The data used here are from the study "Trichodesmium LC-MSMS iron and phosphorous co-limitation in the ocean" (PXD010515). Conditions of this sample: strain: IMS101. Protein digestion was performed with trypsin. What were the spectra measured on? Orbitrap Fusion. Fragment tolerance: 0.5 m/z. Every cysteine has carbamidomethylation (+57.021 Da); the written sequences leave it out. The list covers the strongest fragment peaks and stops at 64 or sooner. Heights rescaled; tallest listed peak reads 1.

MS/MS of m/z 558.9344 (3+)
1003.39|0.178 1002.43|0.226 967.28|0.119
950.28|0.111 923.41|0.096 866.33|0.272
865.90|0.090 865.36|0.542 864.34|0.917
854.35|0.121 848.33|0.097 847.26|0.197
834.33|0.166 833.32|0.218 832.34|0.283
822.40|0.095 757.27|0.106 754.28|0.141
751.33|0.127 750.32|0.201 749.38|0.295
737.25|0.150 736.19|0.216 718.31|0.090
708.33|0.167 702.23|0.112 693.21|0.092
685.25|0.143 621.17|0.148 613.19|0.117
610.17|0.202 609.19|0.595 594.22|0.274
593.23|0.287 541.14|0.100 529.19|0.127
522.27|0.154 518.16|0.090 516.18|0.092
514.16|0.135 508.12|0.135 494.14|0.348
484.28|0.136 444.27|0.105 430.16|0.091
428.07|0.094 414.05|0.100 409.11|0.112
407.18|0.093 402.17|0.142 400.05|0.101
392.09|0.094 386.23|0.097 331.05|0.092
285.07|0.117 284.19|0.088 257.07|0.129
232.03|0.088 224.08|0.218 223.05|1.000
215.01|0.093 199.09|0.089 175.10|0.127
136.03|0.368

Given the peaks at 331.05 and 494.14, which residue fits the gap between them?
Measured gap 163.09 versus residue mass 163.06: a match to tyrosine (Y).

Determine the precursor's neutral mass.
Mass (neutral) 1673.781 Da, computed as (m/z − 1.00728) × 3.

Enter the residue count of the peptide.
15 residues long.

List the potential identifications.
EGAHMLDVNVDYVGR
Chance of being right: 99%

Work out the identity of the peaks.
175.10 (y1), 232.03 (y2), 331.05 (y3), 494.14 (y4), 609.19 (y5), 708.33 (y6), 822.40 (y7), 754.28 (b7), 967.28 (b9), 484.28 (b9²⁺), 215.01 (y2-NH3), 508.12 (b5-H2O), 621.17 (b6-H2O), 136.03 (imm. Y), 610.17 (y5+i)